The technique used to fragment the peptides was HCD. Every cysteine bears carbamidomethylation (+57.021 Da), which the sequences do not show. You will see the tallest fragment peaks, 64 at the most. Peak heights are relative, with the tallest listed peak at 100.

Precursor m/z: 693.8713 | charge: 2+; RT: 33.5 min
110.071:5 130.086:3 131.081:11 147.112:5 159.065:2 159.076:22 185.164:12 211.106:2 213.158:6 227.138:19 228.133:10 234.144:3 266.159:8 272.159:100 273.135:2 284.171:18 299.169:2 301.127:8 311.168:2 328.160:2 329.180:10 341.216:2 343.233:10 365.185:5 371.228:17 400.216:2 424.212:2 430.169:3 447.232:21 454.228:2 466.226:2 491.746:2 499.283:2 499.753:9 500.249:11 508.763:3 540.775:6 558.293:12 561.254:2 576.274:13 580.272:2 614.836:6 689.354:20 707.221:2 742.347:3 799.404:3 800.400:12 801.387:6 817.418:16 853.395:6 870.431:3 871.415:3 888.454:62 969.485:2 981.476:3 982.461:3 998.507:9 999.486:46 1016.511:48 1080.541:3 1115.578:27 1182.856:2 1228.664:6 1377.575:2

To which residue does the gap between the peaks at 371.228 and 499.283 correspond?
The gap comes to 128.055. The residue that fits is glutamine (Q), residue mass 128.059.

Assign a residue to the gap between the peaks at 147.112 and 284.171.
The gap comes to 137.059. The residue that fits is histidine (H), residue mass 137.059.

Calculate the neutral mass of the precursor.
First m/z − 1.00728, then × 2: 1385.728 Da.

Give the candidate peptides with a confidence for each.
SALVQAQLEYHK (99%)

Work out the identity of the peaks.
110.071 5 imm H
130.086 3 y1-NH3
131.081 11 a2
147.112 5 y1
159.065 2 unknown
159.076 22 b2
185.164 12 internal LV-CO
211.106 2 unknown
213.158 6 internal LV
227.138 19 unknown
228.133 10 internal VQ
234.144 3 unknown
266.159 8 y2-H2O
272.159 100 b3
273.135 2 internal YH-CO
284.171 18 y2
299.169 2 internal VQA
301.127 8 internal YH
311.168 2 unknown
328.160 2 internal QAQ
329.180 10 unknown
341.216 2 internal LVQ
343.233 10 a4
365.185 5 unknown
371.228 17 b4
400.216 2 unknown
424.212 2 unknown
430.169 3 internal EYH
447.232 21 y3
454.228 2 unknown
466.226 2 unknown
491.746 2 unknown
499.283 2 b5
499.753 9 y8-H2O^2
500.249 11 y8-NH3^2
508.763 3 y8^2
540.775 6 unknown
558.293 12 y9^2
561.254 2 unknown
576.274 13 y4
580.272 2 unknown
614.836 6 y10^2
689.354 20 y5
707.221 2 unknown
742.347 3 unknown
799.404 3 y6-H2O
800.400 12 unknown
801.387 6 unknown
817.418 16 y6
853.395 6 unknown
870.431 3 unknown
871.415 3 unknown
888.454 62 y7
969.485 2 unknown
981.476 3 unknown
982.461 3 unknown
998.507 9 y8-H2O
999.486 46 y8-NH3
1016.511 48 y8
1080.541 3 unknown
1115.578 27 y9
1182.856 2 unknown
1228.664 6 y10
1377.575 2 unknown

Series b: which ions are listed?
b2, b3, b4 and b5.

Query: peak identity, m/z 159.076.
The annotation at m/z 159.076 is b2, which stands for the first 2 residues (SA), charge 1+.

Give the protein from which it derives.
Endophilin-A1 (SH3GL2, Q99962), residues 216 to 227.